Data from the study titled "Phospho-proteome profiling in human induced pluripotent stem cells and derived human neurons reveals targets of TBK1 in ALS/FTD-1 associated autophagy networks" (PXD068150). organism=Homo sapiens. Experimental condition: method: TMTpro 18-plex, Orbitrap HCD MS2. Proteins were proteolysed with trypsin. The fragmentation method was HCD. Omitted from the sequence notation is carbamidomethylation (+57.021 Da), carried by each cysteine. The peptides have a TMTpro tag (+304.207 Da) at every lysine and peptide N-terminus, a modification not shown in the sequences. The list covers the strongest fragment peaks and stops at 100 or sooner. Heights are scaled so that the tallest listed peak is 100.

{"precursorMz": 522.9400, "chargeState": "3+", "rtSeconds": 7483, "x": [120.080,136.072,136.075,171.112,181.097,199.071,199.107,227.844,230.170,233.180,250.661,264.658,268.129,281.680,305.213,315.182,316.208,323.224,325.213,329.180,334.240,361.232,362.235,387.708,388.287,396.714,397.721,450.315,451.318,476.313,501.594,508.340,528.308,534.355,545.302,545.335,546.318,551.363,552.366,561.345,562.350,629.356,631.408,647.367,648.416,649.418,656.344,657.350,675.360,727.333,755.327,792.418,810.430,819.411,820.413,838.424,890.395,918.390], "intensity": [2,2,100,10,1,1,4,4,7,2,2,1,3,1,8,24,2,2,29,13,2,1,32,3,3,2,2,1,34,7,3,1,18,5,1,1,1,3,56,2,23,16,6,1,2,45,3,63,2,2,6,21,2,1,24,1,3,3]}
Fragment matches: 451.318 y1 +K; 552.366 y2 +T; 649.418 y3 +P; 325.213 y3++; 362.235 b1 +G; 755.327 b4 +PS[Phospho]E; 918.390 b5 +Y; 534.355 y2-H2O; 631.408 y3-H2O; 316.208 y3-H2O++; 528.308 b3-H3PO4; 657.350 b4-H3PO4; 820.413 b5-H3PO4; 334.240 a1; 727.333 a4; 890.395 a5; 171.112 int(PT-CO); 181.097 int(PT-H2O); 199.107 int(PT); 136.075 imm Y; 305.213 whole tag
Candidate: GPS[Phospho]EYPTK - 0.99
Elemental formula: C55[13C]14H110N11[15N]4O23P; Matched intensity: 73%; Bond coverage: 5 of 7; Source protein: Claudin-6 (CLDN6, P56747); Position in protein: 210-217; Taxon: Homo sapiens; Observed mass: 1565.798 Da; Residues the ladder does not order: P2-E4